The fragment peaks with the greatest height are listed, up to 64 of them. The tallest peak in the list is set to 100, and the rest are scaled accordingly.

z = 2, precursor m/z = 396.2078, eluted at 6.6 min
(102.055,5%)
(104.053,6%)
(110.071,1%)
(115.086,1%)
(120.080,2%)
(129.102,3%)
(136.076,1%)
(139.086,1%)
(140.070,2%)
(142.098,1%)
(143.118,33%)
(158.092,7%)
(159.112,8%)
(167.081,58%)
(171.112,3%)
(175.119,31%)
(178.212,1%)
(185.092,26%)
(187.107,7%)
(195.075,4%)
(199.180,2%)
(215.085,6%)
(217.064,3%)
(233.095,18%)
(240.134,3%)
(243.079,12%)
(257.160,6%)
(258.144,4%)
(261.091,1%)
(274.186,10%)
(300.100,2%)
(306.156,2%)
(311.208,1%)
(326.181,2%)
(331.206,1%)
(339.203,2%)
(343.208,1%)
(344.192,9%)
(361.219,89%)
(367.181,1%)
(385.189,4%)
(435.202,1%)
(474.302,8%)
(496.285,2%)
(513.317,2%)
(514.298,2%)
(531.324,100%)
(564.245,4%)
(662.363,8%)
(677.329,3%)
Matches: {"EMGISVR": "99%"}
Modifications: none
Molecular formula: C32H58N10O11S
Precursor error: +0.4 ppm
Intensity explained: 74%
Bond coverage: 6 of 6
Measured neutral mass: 790.401 Da
Residues whose order the peaks leave open: none
Explained peaks: a1 (102.055), Imm-M (104.053), int(GI-28) (143.118), y1-17 (158.092), int(SV-28) (159.112), int(GI) (171.112), y1 (175.119), int(SV) (187.107), a2 (233.095), int(GIS-18) (240.134), b2-18 (243.079), y2-17 (257.160), int(GIS) (258.144), b2 (261.091), y2 (274.186), b3-18 (300.100), y3-18 (343.208), y3-17 (344.192), y3 (361.219), y4 (474.302), y5-18 (513.317), y5-17 (514.298), y5 (531.324), y6 (662.363)

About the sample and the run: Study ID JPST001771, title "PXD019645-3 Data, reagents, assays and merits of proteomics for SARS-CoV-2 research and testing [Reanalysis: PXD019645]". Cleaved with trypsin. Analysis was carried out on Orbitrap Fusion Lumos.